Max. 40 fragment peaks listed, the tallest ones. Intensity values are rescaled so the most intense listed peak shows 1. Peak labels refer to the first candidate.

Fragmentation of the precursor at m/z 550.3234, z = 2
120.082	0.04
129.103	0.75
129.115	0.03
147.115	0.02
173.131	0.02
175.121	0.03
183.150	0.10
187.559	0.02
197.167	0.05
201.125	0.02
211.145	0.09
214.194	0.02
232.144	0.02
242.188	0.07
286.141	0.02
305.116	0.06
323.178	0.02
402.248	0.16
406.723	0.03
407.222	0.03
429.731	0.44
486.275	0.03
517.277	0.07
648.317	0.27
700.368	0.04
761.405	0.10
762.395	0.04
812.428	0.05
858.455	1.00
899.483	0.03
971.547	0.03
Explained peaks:
  175.121 y1 +R
  232.144 y2 +G
  402.248 y4 +GI
  517.277 y5 +D
  648.317 y6 +M
  761.405 y7 +L
  858.455 y8 +P
  429.731 y8(2+)
  971.547 y9 +I
  486.275 y9(2+)
  242.188 b2 +KI
  214.194 a2
  183.150 internal-IP-28
  211.145 internal-IP
  286.141 internal-DGI
  129.115 imm R
Sequence: KIPLMDGIGR (confidence 99%)
Molecular formula: C48H86N14O13S
Error: +9.4 ppm
Share of listed intensity explained: 67%
Bond coverage: 8 of 9
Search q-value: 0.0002
From protein: Cation:proton antiporter (C3Y92_12770, A0A4P6HLM9)
Residues: 371-380
Order not fixed by the main ion series: G7-I8

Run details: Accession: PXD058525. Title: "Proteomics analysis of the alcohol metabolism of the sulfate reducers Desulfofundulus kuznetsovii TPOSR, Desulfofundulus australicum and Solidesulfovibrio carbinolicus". Sample details: material: cells; genotype: wild type; treatment: electron donor: ethanol; dose: 20 mM; medium: sulfate basal medium with cobalt and vitamin B12; time: mid-exponential phase. Protease used: trypsin. Run on Orbitrap Exploris 480, fragmented with HCD.